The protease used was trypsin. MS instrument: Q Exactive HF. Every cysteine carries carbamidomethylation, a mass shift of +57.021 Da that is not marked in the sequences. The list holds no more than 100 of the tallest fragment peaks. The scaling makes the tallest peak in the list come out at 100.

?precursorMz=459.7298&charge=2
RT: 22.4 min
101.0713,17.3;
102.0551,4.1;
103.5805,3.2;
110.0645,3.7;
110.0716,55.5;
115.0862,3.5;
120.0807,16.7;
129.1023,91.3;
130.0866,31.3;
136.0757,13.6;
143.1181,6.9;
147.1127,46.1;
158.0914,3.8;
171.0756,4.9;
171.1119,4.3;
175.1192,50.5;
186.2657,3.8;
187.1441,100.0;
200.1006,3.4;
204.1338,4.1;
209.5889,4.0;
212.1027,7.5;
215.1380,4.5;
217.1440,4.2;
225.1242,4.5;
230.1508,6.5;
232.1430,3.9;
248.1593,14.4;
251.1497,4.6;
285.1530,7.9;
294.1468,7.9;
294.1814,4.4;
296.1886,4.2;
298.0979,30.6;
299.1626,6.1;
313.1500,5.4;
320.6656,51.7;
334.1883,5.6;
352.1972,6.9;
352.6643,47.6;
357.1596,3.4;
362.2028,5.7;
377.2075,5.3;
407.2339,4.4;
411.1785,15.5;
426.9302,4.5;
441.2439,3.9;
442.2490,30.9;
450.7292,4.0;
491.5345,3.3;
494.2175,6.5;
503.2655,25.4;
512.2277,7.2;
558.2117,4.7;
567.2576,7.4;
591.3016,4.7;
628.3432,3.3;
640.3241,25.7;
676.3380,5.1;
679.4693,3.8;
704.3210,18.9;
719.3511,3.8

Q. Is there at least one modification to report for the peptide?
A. Yes, as follows: oxidation on M6.

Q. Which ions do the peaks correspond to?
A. 147.11 [y1+ +K] | 294.15 [y2+ +M(ox)] | 407.23 [y3+ +L] | 567.26 [y4+ +C] | 704.32 [y5+ +H] | 352.66 [y5++] | 215.14 [b2+ +TL] | 352.20 [b3+ +H] | 512.23 [b4+ +C] | 129.10 [y1-H2O+] | 130.09 [y1-NH3+] | 230.15 [y2-CH4SO+] | 503.27 [y4-CH4SO+] | 640.32 [y5-CH4SO+] | 320.67 [y5-CH4SO++] | 334.19 [b3-H2O+] | 494.22 [b4-H2O+] | 187.14 [a2+] | 450.73 [p-H2O++] | 411.18 [internal LHC] | 558.21 [internal HCLM(ox)] | 110.07 [immonium H]

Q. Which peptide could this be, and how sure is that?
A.
1. TLHCLM(ox)K - 0.99